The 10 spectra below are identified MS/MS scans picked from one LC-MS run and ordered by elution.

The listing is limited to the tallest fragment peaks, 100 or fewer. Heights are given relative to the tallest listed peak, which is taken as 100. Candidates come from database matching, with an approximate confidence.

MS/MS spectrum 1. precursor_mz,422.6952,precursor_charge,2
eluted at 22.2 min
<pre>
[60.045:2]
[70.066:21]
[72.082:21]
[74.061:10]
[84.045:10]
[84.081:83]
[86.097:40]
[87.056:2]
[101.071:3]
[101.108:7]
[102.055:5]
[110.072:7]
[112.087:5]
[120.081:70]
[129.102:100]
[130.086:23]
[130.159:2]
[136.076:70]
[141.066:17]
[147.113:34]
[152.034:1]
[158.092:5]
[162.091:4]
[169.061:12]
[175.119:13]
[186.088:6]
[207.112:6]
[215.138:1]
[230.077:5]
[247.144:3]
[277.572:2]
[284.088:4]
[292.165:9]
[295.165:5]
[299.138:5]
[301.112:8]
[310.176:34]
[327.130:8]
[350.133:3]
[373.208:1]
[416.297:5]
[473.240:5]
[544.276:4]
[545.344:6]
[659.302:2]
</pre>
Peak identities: 147.113 = y1 +K; 310.176 = y2 +Y; 473.240 = y3 +Y; 544.276 = y4 +A; 659.302 = y5 +D; 186.088 = b2 +AN; 301.112 = b3 +D; 129.102 = y1-H2O; 130.086 = y1-NH3; 292.165 = y2-H2O; 169.061 = b2-NH3; 284.088 = b3-NH3; 158.092 = a2; 350.133 = DAY internal; 84.081 = imm(K-NH3); 87.056 = imm(N); 101.108 = imm(K); 136.076 = imm(Y)
ID: ANDAYYK - 0.99
Error: -0.5 ppm
Explained intensity: 60%
Precursor neutral mass: 843.376 Da

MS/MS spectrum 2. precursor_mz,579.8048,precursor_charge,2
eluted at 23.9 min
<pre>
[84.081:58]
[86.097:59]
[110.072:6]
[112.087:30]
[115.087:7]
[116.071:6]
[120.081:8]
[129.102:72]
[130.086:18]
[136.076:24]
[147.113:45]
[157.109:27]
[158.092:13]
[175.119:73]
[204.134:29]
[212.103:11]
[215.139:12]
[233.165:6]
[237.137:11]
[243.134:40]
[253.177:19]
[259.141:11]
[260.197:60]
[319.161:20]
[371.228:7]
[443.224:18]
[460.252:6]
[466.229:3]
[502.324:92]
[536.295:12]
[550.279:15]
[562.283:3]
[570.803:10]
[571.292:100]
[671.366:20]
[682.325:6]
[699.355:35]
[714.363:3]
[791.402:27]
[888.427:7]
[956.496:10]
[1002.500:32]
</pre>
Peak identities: 175.119 = y1 +R; 460.252 = y4 +PST; 791.402 = y7 +PAY; 1002.500 = y9 +PN; 536.295 = b5; 699.355 = b6 +Y; 157.109 = y1-H2O; 158.092 = y1-NH3; 259.141 = y2-NH3; 443.224 = y4-NH3; 888.427 = y8-NH3; 237.137 = b2-NH3; 682.325 = b6-NH3; 671.366 = a6; 570.803 = precursor-H2O^2; 571.292 = precursor-NH3^2; 112.087 = imm(R-NH3); 136.076 = imm(Y)
ID: RPNPAYPSTR - 0.99
Error: +0.8 ppm
Explained intensity: 43%
Precursor neutral mass: 1157.595 Da

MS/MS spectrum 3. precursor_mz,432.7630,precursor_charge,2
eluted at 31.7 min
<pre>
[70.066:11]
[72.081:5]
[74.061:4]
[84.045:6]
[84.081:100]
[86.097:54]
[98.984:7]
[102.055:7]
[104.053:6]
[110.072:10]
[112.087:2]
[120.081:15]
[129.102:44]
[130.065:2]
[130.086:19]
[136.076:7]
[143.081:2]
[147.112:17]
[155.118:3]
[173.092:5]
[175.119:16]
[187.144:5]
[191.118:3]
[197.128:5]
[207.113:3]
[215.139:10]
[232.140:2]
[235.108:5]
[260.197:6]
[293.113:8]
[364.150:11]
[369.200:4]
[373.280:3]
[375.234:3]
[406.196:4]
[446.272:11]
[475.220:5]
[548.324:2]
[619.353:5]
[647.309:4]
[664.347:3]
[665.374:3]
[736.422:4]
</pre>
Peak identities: 147.112 = y1 +K; 260.197 = y2 +L; 373.280 = y3 +L; 736.422 = y6 +AYE; 129.102 = y1-H2O; 130.086 = y1-NH3; 475.220 = b4-NH3; 364.150 = AYE internal; 406.196 = YEL internal; 84.045 = imm(E-H2O); 84.081 = imm(K-NH3); 86.097 = imm(L/I); 102.055 = imm(E); 136.076 = imm(Y)
ID: KAYELLK - 0.98
Error: -0.2 ppm
Explained intensity: 64%
Precursor neutral mass: 863.511 Da

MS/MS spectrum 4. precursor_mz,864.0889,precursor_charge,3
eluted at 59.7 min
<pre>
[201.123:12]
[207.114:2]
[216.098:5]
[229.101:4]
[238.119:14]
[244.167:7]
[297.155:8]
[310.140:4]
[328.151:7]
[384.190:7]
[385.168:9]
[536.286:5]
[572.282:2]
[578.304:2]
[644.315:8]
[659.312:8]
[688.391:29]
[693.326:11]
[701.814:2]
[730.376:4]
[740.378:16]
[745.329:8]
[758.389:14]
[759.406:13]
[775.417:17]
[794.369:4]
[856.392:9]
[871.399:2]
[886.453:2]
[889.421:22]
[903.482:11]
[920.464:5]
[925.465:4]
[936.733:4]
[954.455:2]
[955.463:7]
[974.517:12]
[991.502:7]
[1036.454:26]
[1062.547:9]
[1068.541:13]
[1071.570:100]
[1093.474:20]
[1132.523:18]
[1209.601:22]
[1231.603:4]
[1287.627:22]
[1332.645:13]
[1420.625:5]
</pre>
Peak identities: 688.391 = y6; 775.417 = y7 +S; 903.482 = y8 +Q; 974.517 = y9 +A; 1071.570 = y10 +P; 536.286 = y10^2; 572.282 = b5; 659.312 = b6 +S; 758.389 = b7 +V; 889.421 = b8 +M; 1036.454 = b9 +M(+15.99); 1093.474 = b10 +G; 1420.625 = b13 +PTE; 886.453 = y8-NH3; 740.378 = b7-H2O; 871.399 = b8-H2O; 701.814 = b13-H2O^2; 207.114 = a2; 201.123 = SL internal; 216.098 = QS internal; 297.155 = PAQ internal; 310.140 = PTE-H2O internal; 328.151 = PTE internal; 384.190 = PAQS internal
ID: FSLSHSVMM(+15.99)GPTEVPAQSPETTIK - 0.95
Error: -0.2 ppm
Explained intensity: 60%
Precursor neutral mass: 2589.245 Da

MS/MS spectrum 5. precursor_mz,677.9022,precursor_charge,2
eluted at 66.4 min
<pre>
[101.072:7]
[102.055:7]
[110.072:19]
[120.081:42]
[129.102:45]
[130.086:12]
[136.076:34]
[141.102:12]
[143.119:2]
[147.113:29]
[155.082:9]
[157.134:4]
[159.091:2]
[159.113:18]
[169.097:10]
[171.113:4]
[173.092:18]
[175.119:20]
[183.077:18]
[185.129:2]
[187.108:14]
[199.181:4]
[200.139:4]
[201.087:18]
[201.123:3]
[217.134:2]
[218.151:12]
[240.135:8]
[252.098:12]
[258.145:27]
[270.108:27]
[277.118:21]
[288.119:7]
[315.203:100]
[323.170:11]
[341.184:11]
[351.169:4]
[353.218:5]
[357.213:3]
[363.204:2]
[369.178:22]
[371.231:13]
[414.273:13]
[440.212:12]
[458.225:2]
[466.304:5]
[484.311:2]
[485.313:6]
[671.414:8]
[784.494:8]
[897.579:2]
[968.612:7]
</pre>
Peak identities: 147.113 = y1 +K; 218.151 = y2 +A; 315.203 = y3 +P; 414.273 = y4 +V; 485.313 = y5 +A; 671.414 = y7 +SV; 784.494 = y8 +L; 897.579 = y9 +I; 968.612 = y10 +A; 201.087 = b2 +EA; 288.119 = b3 +S; 458.225 = b5 +VA; 129.102 = y1-H2O; 130.086 = y1-NH3; 200.139 = y2-H2O; 201.123 = y2-NH3; 183.077 = b2-H2O; 270.108 = b3-H2O; 369.178 = b4-H2O; 440.212 = b5-H2O; 102.055 = a1; 173.092 = a2; 141.102 = PA-CO internal; 143.119 = VA-CO internal; 157.134 = AI-CO internal; 159.113 = SV-CO internal; 169.097 = PA internal; 171.113 = VA internal; 185.129 = AI internal; 187.108 = SV internal; 240.135 = ASV-H2O internal; 258.145 = ASV internal; 357.213 = SVAV internal; 371.231 = SVAI internal
ID: EASVAILSVAVPAK - 0.99
Error: +2.3 ppm
Explained intensity: 70%
Taxon: Arabidopsis thaliana
Precursor neutral mass: 1353.790 Da

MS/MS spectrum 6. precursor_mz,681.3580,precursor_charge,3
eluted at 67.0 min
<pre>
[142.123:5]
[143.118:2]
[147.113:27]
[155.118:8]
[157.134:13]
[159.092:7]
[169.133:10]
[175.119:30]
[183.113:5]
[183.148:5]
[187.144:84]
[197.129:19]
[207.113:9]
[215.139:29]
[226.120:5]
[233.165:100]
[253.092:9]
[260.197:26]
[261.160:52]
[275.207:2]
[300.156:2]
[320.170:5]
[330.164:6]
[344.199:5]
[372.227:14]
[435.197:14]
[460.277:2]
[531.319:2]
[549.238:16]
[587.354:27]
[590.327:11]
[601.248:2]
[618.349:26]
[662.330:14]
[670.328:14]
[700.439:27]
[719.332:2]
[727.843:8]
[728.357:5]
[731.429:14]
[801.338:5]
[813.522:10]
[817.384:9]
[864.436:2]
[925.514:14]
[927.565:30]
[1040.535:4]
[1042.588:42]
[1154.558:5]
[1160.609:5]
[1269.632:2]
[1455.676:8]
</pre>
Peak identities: 147.113 = y1 +K; 260.197 = y2 +L; 460.277 = y4 +AE; 531.319 = y5 +A; 618.349 = y6 +S; 731.429 = y7 +L; 925.514 = y9 +GH; 1040.535 = y10 +D; 670.328 = y13^2 +ANN; 727.843 = y14^2 +D; 261.160 = b2 +LF; 719.332 = y14-NH3^2; 233.165 = a2; 300.156 = IDA internal; 330.164 = TID internal
ID: LFLTIDANNDGHLSAAELK - 0.99
Error: +2.0 ppm
Explained intensity: 37%
Precursor neutral mass: 2041.052 Da

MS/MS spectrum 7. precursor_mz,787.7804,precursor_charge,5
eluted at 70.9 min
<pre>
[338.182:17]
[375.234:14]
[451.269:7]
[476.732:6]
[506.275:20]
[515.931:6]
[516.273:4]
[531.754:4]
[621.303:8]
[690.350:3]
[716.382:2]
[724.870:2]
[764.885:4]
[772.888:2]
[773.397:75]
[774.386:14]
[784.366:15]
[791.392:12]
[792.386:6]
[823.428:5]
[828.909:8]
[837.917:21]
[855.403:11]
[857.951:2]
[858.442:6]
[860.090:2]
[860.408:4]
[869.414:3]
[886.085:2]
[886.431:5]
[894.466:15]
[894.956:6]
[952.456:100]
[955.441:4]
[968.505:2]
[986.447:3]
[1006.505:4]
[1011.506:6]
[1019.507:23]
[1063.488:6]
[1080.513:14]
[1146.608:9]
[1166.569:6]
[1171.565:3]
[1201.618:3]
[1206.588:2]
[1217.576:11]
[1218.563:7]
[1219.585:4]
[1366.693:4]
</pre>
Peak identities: 506.275 = y4; 621.303 = y5 +D; 784.366 = y6 +Y; 855.403 = y7 +A; 952.456 = y8 +P; 476.732 = y8^2; 1080.513 = y9 +Q; 1217.576 = y10 +H; 886.085 = y23^3; 690.350 = b6; 791.392 = b7 +T; 1019.507 = b9 +ID; 1166.569 = b10 +F; 772.888 = b14^2; 857.951 = b16^2 +VA; 1063.488 = y9-NH3; 531.754 = y9-H2O^2
ID: FGLKEDTIDFIGHAVALHC(+57.02)NDNHLHQPAYDTVMR - 0.90
Error: -0.6 ppm
Explained intensity: 47%
Precursor neutral mass: 3933.866 Da

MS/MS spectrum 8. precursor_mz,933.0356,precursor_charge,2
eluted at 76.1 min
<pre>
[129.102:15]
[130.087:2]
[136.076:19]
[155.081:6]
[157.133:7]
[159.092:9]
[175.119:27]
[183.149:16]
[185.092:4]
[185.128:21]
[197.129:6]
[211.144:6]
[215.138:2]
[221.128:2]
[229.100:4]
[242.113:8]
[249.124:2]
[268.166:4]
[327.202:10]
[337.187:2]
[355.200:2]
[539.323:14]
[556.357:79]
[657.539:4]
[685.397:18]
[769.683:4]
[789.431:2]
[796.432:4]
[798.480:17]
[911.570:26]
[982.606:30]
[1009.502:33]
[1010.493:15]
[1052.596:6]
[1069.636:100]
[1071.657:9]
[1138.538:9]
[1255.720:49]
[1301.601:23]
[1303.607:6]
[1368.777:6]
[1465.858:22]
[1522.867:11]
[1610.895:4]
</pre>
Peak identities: 175.119 = y1 +R; 556.357 = y5; 685.397 = y6 +E; 798.480 = y7 +L; 911.570 = y8 +L; 982.606 = y9 +A; 1069.636 = y10 +S; 1255.720 = y11 +W; 1368.777 = y12 +L; 1465.858 = y13 +P; 1522.867 = y14 +G; 185.128 = b2 +IA; 796.432 = b8; 539.323 = y5-NH3; 1052.596 = y10-NH3; 157.133 = a2; 155.081 = GP internal; 183.149 = PL-CO internal; 211.144 = PL internal; 242.113 = SGP internal; 268.166 = GPL internal; 355.200 = SGPL internal; 159.092 = imm(W)
ID: IAASGPLWSALLEPGVKR - 0.99
Error: -0.2 ppm
Explained intensity: 73%
Taxon: Arabidopsis thaliana
Precursor neutral mass: 1864.057 Da

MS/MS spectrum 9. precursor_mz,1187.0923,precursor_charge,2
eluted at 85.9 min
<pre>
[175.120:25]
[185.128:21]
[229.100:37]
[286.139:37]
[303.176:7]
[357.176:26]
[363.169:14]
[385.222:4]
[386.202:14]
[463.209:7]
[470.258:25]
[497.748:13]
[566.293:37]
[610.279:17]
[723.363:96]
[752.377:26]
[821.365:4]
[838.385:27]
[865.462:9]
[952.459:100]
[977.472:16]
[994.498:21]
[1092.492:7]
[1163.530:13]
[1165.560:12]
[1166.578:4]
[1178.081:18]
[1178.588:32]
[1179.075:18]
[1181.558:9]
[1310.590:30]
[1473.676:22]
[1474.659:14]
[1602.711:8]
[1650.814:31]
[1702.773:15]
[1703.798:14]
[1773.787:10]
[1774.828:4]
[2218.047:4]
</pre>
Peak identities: 175.120 = y1 +R; 303.176 = y3 +AG; 463.209 = y4 +C(+57.02); 610.279 = y5 +F; 723.363 = y6 +I; 838.385 = y7 +D; 994.498 = y8 +R; 952.459 = y16^2; 185.128 = b2 +LA; 470.258 = b5 +IGD; 1650.814 = b15; 821.365 = y7-NH3; 977.472 = y8-NH3; 1092.492 = y9-NH3; 1163.530 = y10-NH3; 1310.590 = y11-NH3; 1473.676 = y12-NH3; 1702.773 = y14-NH3; 1773.787 = y15-NH3; 865.462 = b9-H2O; 1178.081 = precursor-H2O^2; 1178.588 = precursor-NH3^2; 286.139 = IGD internal; 357.176 = AIGD internal; 385.222 = RDI internal
ID: LAIGDLATQYFADRDIFC(+57.02)AGR - 0.90
Error: +4.9 ppm
Explained intensity: 73%
Taxon: Arabidopsis thaliana
Precursor neutral mass: 2372.170 Da

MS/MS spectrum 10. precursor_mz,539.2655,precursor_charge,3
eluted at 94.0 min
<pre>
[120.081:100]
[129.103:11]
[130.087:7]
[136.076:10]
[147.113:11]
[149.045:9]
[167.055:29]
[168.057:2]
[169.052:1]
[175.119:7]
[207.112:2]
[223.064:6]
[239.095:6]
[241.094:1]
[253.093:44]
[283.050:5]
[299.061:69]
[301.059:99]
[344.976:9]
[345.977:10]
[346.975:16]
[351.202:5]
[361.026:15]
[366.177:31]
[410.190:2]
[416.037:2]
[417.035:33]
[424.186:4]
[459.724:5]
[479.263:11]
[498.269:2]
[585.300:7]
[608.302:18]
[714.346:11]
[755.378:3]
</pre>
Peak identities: 147.113 = y1 +K; 351.202 = y3 +GF; 498.269 = y4 +F; 585.300 = y5 +S; 714.346 = y6 +E; 253.093 = b2 +DH; 366.177 = b3 +I; 479.263 = b4 +L; 608.302 = b5 +E; 755.378 = b6 +F; 129.103 = y1-H2O; 130.087 = y1-NH3; 424.186 = EFF internal; 120.081 = imm(F)
ID: DHILEFFESFGFK - 0.99
Error: +1.7 ppm
Explained intensity: 44%
Precursor neutral mass: 1614.775 Da

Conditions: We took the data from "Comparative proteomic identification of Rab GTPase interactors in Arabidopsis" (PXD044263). The sample derives from Arabidopsis thaliana. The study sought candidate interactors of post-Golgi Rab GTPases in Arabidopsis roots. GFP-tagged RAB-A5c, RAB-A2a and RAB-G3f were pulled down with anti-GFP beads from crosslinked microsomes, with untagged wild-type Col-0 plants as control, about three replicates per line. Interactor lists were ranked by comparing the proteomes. Conditions of this sample: strain: Col-0; material: roots; treatment: naphthyl acetic acid; dose: 5 µM; time: 3 days after treatment (17 days growth); medium: 0.3x Murashige and Skoog, 1% sucrose, liquid; extract: anti-GFP co-immunoprecipitation of crosslinked microsomes. enzyme=trypsin. Run on Q Exactive.